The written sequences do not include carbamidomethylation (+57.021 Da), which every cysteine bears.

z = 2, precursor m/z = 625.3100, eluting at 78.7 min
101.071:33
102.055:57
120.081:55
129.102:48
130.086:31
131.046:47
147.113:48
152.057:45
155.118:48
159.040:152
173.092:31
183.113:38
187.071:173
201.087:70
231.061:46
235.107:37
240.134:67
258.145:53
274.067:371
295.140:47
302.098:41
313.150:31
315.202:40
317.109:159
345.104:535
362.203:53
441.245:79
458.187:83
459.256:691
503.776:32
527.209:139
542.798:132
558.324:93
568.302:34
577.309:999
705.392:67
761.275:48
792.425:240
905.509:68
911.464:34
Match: (+43.01)-DDALSFVPSQK 99%
Chemical formula: C54H84N14O20 | Share of listed intensity explained: 65% | Bonds covered: 9 of 10 | Source protein: A-kinase anchor protein 13 (AKAP13, Q12802) | Neutral mass: 1248.605 Da | Residues the ladder does not order: S9-Q10
Ion assignments:
| m/z | ion |
|---|---|
| 459.256 | y4 |
| 345.104 | b3 |
| 274.067 | b2 |
| 792.425 | y7 |
| 187.071 | DA internal |
| 317.109 | a3 |
| 159.040 | b1 |
| 527.209 | b5-H2O |
| 558.324 | y5 |
| 458.187 | b4 |
| 441.245 | y4-H2O |
| 905.509 | y8 |
| 705.392 | y6 |
| 120.081 | F immonium |
| 258.145 | y2-NH3 |
| 362.203 | y3 |
| 147.113 | y1 |
| 129.102 | y1-H2O |
| 295.140 | PSQ-H2O internal |
| 131.046 | a1 |
| 235.107 | SF internal |
| 101.071 | Q immonium |
| 130.086 | y1-NH3 |
| 313.150 | PSQ internal |

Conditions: This one is from Homo sapiens. Sample details: method: Q Exactive. Proteolysis was carried out with trypsin. Fragmentation type: HCD.